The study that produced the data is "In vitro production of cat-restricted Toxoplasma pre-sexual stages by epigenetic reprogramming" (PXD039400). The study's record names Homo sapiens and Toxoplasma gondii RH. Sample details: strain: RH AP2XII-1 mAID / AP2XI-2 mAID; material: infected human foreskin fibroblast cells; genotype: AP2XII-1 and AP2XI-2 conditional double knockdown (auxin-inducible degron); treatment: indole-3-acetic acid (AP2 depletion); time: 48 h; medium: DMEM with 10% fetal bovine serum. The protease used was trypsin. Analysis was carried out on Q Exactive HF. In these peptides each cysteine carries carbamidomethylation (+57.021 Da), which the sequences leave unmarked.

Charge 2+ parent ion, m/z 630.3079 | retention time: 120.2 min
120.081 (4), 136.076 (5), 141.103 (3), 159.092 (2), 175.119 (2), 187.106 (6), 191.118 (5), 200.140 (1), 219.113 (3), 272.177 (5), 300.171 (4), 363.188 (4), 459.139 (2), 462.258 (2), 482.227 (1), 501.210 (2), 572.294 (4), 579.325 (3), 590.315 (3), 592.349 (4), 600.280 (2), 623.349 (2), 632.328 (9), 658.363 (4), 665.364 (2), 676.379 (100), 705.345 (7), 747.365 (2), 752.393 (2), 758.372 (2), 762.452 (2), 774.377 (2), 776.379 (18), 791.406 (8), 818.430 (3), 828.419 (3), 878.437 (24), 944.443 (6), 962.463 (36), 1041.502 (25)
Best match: AFYSDPSFLGR
How sure: secure
Not ruled out: none in contention
Elemental formula: C59H82N14O17
Calculated monoisotopic mass: 1258.5982 Da
Precursor mass error: +2.4 ppm
Matched intensity: 57%
Cleavages seen: 6 of 10
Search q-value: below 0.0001
Precursor neutral mass: 1258.601 Da
What each peak is:
175.119  y1
579.325  y5
676.379  y6
791.406  y7
878.437  y8
1041.502  y9
219.113  b2
658.363  y6-H2O
774.377  y7-NH3
191.118  a2
120.081  Imm-F
136.076  Imm-Y